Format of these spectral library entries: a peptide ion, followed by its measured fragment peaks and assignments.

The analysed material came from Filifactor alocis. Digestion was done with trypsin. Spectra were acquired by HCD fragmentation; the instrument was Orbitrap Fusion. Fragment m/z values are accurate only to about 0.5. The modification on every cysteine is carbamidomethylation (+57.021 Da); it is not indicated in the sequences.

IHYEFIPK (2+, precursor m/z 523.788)
147.0 : 169 (y1)
159.0 : 80
166.0 : 394
171.0 : 56
175.0 : 44
185.1 : 51
223.1 : 198 (a2)
226.1 : 263 (y2-H2O)
227.2 : 43
230.1 : 44
234.0 : 235 (b2-NH3)
244.0 : 999 (y2)
245.1 : 135
251.1 : 531 (b2)
252.0 : 48
261.1 : 79
263.3 : 59
268.1 : 46
277.3 : 56
279.3 : 82
283.1 : 44
288.3 : 61
293.1 : 92
300.3 : 45
301.1 : 170
303.0 : 54
318.8 : 44
340.3 : 44
341.1 : 47
342.2 : 58
346.5 : 66
359.4 : 45
362.8 : 65
374.3 : 46
375.6 : 58
408.1 : 49
414.2 : 137 (b3)
419.0 : 55
433.5 : 89
440.2 : 206
441.1 : 70
458.0 : 53
467.3 : 962 (y7++)
469.7 : 60
472.9 : 75
504.3 : 54 (y4)
506.1 : 92
526.3 : 65
543.2 : 52 (b4)
572.4 : 49
577.1 : 108
662.4 : 100
671.4 : 64
672.3 : 64
690.2 : 411 (b5)
691.3 : 89 (b5 isotope)
710.1 : 56
740.6 : 44
769.4 : 85
796.3 : 470 (y6)
797.5 : 135 (y6 isotope)
803.3 : 144 (b6)
804.3 : 77 (b6 isotope)
805.6 : 46
Probability correct: 99%

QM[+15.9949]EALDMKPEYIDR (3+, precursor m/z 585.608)
166.9 : 54
173.2 : 88
175.1 : 183 (y1)
195.1 : 91
227.3 : 83
257.7 : 51
259.0 : 190 (b2-NH3)
260.1 : 138
296.0 : 65
300.3 : 50
354.0 : 102
355.1 : 76
356.1 : 51
372.1 : 76
388.0 : 126 (b3-NH3)
396.6 : 262 (y6++)
397.4 : 75
443.3 : 50
452.6 : 57
458.2 : 66 (b4-H2O)
459.2 : 120 (b4-NH3)
460.6 : 130 (y7++)
478.0 : 73
478.9 : 66
482.3 : 49 (b8++)
490.0 : 55
491.3 : 65
505.1 : 76
515.6 : 83
518.9 : 50
526.3 : 88 (y8++)
527.3 : 59
539.5 : 54
544.5 : 114
551.1 : 66
552.2 : 79
558.2 : 148
559.2 : 66
566.3 : 134 (y4)
567.3 : 90
576.2 : 72
579.7 : 125 (precursor-H2O+++)
607.8 : 51
621.5 : 48
640.4 : 131 (y10++)
667.2 : 55
675.7 : 107 (y11++)
686.2 : 190 (b6-H2O)
687.0 : 55 (b6-H2O isotope)
695.2 : 96 (y5)
699.9 : 52
731.1 : 83
740.4 : 191 (y12++)
774.0 : 71
790.3 : 62
792.3 : 999 (y6)
793.5 : 233
816.3 : 115
824.5 : 51
826.7 : 57
855.4 : 83
890.7 : 59
1079.5 : 65
1167.5 : 58
Probability correct: 99%

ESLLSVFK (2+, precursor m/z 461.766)
144.0 : 23
147.0 : 280 (y1)
149.0 : 46
159.0 : 42
171.0 : 145
173.2 : 51
177.0 : 29
187.1 : 78
189.2 : 96 (a2)
199.0 : 221 (b2-H2O)
201.1 : 109
205.0 : 51
217.1 : 58 (b2)
219.0 : 26
223.0 : 26
224.9 : 28
227.1 : 45
266.0 : 86
267.0 : 22
276.2 : 129
282.2 : 100
284.1 : 52
289.1 : 23
294.1 : 754 (y2)
295.1 : 98
296.2 : 40
300.2 : 31
312.1 : 120 (b3-H2O)
314.2 : 37
317.3 : 32
334.2 : 30
341.0 : 243
358.8 : 359
367.3 : 32
393.2 : 199 (y3)
394.0 : 44 (y3 isotope)
395.3 : 27
397.1 : 45
418.2 : 25
419.2 : 34
425.2 : 26 (b4-H2O)
426.2 : 32
429.0 : 212
445.1 : 40
480.2 : 999 (y4)
481.2 : 247 (y4 isotope)
494.2 : 48
495.2 : 21
512.2 : 33 (b5-H2O)
531.4 : 36
532.2 : 25
575.3 : 51 (y5-H2O)
593.3 : 651 (y5)
594.3 : 164 (y5 isotope)
618.3 : 99
619.4 : 27
706.4 : 174 (y6)
707.4 : 53 (y6 isotope)
717.3 : 46
718.3 : 30
774.4 : 93
775.3 : 60
793.4 : 77 (y7)
794.3 : 45 (y7 isotope)
Probability correct: 99%

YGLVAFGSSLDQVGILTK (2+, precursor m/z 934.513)
147.0 : 73 (y1)
171.0 : 61
185.2 : 53
213.1 : 60
221.1 : 205 (b2)
248.1 : 125 (y2)
270.2 : 84
284.2 : 53
289.2 : 96
292.1 : 82
334.0 : 664 (b3)
335.1 : 72
341.2 : 185
360.1 : 69
361.2 : 231 (y3)
377.2 : 94
388.2 : 77
405.2 : 366 (a4)
406.2 : 56
433.2 : 138 (b4)
436.3 : 58
439.2 : 64
459.2 : 120
474.4 : 54 (y4)
476.3 : 175 (a5)
493.3 : 63
504.2 : 91 (b5)
531.3 : 315 (y5)
532.4 : 61 (y5 isotope)
538.2 : 62
552.3 : 101
566.5 : 167
589.2 : 55
606.3 : 85
607.4 : 50
623.2 : 93 (a6)
630.3 : 188 (y6)
662.2 : 49
686.9 : 68
758.5 : 116 (y7)
759.6 : 55 (y7 isotope)
849.0 : 174
855.4 : 70 (y8-H2O)
873.4 : 234 (y8)
874.5 : 76 (y8 isotope)
905.4 : 91
925.7 : 65
986.5 : 164 (y9)
987.5 : 99 (y9 isotope)
1073.5 : 289 (y10)
1074.5 : 64 (y10 isotope)
1160.6 : 293 (y11)
1161.6 : 122 (y11 isotope)
1199.6 : 64 (y12-H2O)
1200.4 : 57 (y12-H2O isotope)
1217.5 : 999 (y12)
1218.5 : 450 (y12 isotope)
1347.6 : 51 (y13-NH3)
1364.6 : 706 (y13)
1365.6 : 457 (y13 isotope)
1417.5 : 72 (y14-H2O)
1435.6 : 400 (y14)
1436.6 : 416 (y14 isotope)
1534.7 : 51 (y15)
Probability correct: 99%

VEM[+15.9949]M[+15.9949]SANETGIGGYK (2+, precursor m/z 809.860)
231.1 : 244
294.4 : 136
295.1 : 320
367.1 : 203 (y3)
376.1 : 213 (b3)
406.0 : 139
424.0 : 566 (y4)
475.1 : 141
482.5 : 137
521.1 : 186
523.2 : 172 (b4)
546.3 : 296
548.3 : 163
549.8 : 206
554.0 : 284
557.4 : 244
564.2 : 167
581.1 : 251
584.3 : 133
586.0 : 133
594.2 : 353 (y6)
604.2 : 176
613.3 : 206
615.7 : 190
618.5 : 174
631.0 : 157
631.9 : 208
635.3 : 136
650.2 : 135
655.5 : 165
663.9 : 235
667.7 : 218
680.2 : 170
686.6 : 194
689.5 : 133
695.6 : 999 (y7 or y13++)
696.4 : 450
702.7 : 172
703.9 : 146
717.4 : 185
719.1 : 142
728.2 : 153
740.2 : 155
751.1 : 148
760.0 : 146
769.3 : 353
774.3 : 190
777.9 : 175
787.9 : 139
792.3 : 165
806.3 : 149 (y8-H2O)
824.4 : 228 (y8)
938.4 : 562 (y9)
939.4 : 258 (y9 isotope)
949.3 : 153
965.5 : 134
996.8 : 135
1009.4 : 611 (y10)
1010.4 : 227 (y10 isotope)
1096.5 : 938 (y11)
1097.4 : 287 (y11 isotope)
1179.5 : 298
1243.3 : 370 (y12)
1244.4 : 200 (y12 isotope)
Probability correct: 99%